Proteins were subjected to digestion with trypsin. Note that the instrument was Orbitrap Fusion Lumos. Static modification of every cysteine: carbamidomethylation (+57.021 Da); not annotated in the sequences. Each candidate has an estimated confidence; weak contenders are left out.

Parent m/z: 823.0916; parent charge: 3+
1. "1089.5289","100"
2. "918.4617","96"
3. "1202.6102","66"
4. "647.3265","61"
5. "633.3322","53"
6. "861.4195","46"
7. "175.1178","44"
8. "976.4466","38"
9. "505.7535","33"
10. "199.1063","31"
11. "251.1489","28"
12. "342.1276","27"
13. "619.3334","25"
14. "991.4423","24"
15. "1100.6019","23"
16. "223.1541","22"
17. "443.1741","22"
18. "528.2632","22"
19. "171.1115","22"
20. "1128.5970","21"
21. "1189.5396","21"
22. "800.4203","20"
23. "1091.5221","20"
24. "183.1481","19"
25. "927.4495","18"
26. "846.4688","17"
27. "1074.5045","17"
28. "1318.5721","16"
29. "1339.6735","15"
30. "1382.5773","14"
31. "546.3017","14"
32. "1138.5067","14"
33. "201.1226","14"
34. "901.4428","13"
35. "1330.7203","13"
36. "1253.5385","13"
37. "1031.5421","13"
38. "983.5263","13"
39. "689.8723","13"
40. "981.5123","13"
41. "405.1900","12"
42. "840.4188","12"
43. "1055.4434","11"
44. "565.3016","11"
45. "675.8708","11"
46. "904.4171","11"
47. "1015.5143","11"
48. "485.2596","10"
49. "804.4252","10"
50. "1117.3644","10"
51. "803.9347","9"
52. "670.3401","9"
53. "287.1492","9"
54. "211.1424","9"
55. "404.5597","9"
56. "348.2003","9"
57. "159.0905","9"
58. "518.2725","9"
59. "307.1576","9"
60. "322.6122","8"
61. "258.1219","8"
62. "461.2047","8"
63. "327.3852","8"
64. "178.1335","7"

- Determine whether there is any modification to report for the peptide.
  No, none to report.

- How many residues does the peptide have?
  Residues: 20.

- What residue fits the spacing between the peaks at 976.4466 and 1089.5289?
  The distance between the peaks is 113.0823, which fits the residue mass of leucine or isoleucine (L/I), 113.0841.

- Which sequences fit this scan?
  FRLEKEDPLHILDVDNQMVR
Probability: 99%

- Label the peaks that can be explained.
  1089.5289: y(9)
918.4617: b(7)
1202.6102: y(10)
647.3265: y(5)
633.3322: b(10)++
861.4195: y(7)
175.1178: y(1)
976.4466: y(8)
251.1489: internal LH
342.1276: internal EDP
1100.6019: a(9)
223.1541: internal LH-CO
1128.5970: b(9)
183.1481: internal PL-CO
1339.6735: y(11)
546.3017: b(4)
901.4428: b(7)-NH3
689.8723: b(11)++
1015.5143: b(8)
803.9347: b(13)++
670.3401: y(11)++
287.1492: b(2)-NH3
211.1424: internal PL
348.2003: internal PLH

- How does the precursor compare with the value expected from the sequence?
  We calculate m/z 823.0969, so the error is -6.5 ppm.

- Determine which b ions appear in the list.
  b4, b7, b8, b9, b10, b11 and b13.